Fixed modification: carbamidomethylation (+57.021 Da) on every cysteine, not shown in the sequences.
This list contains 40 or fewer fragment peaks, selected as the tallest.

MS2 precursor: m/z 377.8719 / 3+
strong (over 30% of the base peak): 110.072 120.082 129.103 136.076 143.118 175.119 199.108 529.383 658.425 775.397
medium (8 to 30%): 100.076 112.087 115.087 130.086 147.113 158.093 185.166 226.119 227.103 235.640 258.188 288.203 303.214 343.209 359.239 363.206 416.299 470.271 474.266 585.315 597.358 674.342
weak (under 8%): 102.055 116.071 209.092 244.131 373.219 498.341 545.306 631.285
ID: LDKTEADAIR
Assignment confidence: 99%
Other contenders: none close
Intensity explained: 26%
Taxon: Neurospora crassa
Precursor neutral mass: 1130.594 Da
Assignments: 175.119 [y1 +R], 288.203 [y2 +I], 359.239 [y3 +A], 474.266 [y4 +D], 545.306 [y5 +A], 674.342 [y6 +E], 775.397 [y7 +T], 158.093 [y1-17], 102.055 [immonium E], 112.087 [immonium R-17]

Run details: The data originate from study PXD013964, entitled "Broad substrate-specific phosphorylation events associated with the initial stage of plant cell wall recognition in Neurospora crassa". Sample: Neurospora crassa. The sample: strain: FGSC 2489; genotype: wild type; medium: Vogel's salts, pre-grown on 2% sucrose; treatment: D-xylose; dose: 2 mM; time: 2 minute. Cleavage enzyme: trypsin. The spectra were recorded on Q Exactive.